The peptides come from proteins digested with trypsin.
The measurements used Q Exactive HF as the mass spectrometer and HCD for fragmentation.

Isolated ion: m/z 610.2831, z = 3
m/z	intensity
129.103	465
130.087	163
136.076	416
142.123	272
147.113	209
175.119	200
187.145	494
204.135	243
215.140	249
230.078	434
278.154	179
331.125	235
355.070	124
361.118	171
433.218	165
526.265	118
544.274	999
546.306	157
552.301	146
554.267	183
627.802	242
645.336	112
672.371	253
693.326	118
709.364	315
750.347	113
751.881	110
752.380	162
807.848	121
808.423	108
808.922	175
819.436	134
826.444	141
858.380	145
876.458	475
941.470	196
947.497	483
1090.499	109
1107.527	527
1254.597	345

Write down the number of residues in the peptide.
Its length is 16 residues.

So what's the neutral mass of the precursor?
1827.827 Da = 3 × (m/z − 1.00728).

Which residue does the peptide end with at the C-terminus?
Lysine, i.e. K.

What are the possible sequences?
ITDNMFC[Carbamidomethyl]AGFKPNEGK, probability 99%

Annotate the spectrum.
147.113 y1
204.135 y2
544.274 y5
672.371 y6
819.436 y7
876.458 y8
947.497 y9
1107.527 y10
554.267 y10^2
1254.597 y11
627.802 y11^2
693.326 y12^2
750.347 y13^2
858.380 y15^2
215.140 b2
129.103 y1-H2O
130.087 y1-NH3
526.265 y5-H2O
1090.499 y10-NH3
187.145 a2
230.078 internal-DN
331.125 internal-TDN
361.118 internal-DNM

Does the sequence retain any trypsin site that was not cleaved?
Zero missed sites.